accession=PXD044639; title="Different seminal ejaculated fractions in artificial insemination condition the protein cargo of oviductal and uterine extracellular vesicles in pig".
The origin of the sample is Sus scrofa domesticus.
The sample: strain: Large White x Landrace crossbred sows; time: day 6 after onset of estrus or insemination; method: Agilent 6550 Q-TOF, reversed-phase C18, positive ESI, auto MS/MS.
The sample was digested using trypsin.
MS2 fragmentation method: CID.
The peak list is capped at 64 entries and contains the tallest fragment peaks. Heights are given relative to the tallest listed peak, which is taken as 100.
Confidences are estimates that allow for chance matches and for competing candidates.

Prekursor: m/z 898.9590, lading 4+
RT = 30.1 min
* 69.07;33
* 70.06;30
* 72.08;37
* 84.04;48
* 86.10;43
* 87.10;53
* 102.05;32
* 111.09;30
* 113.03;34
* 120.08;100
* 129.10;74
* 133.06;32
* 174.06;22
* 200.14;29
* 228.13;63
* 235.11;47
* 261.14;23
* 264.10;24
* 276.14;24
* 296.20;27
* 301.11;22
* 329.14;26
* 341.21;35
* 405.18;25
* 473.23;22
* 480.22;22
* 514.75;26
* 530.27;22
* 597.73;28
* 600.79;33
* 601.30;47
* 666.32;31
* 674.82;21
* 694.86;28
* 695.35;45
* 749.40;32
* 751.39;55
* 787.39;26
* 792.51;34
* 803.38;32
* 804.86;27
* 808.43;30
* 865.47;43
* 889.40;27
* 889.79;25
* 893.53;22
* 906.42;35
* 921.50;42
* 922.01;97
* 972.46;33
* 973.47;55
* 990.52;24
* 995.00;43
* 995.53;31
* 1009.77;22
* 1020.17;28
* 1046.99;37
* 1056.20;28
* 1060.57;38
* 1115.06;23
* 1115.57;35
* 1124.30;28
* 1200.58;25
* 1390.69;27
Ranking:
* KLDLDSDGQLDFQEFLNLIGGLAIAC(cam)HDSFIK - 0.90
Modifications: carbamidomethylation on C26
Theoretical neutral mass: 3591.7919 Da
Error: +4.2 ppm
Share of listed intensity explained: 28%
Cleavages seen: 8 of 31
Protein: Protein S100-A11 (S100A11, P31950)
Protein positions: 64-95
Observed mass: 3591.807 Da
Fragment matches:
y(7): 906.42
y(13)^2: 694.86
y(14)^2: 751.39
y(17)^2: 921.50
y(20)^3: 749.40
b(7): 787.39
b(9): 972.46
b(11): 1200.58
b(11)^2: 600.79
y(7)-NH3: 889.40
y(8)-H2O^2: 480.22
y(20)-NH3^2: 1115.06
int FQE: 405.18
immonium L/I: 86.10
immonium F: 120.08
b(11)^2 iso1: 601.30
y(20)-NH3^2 iso1: 1115.57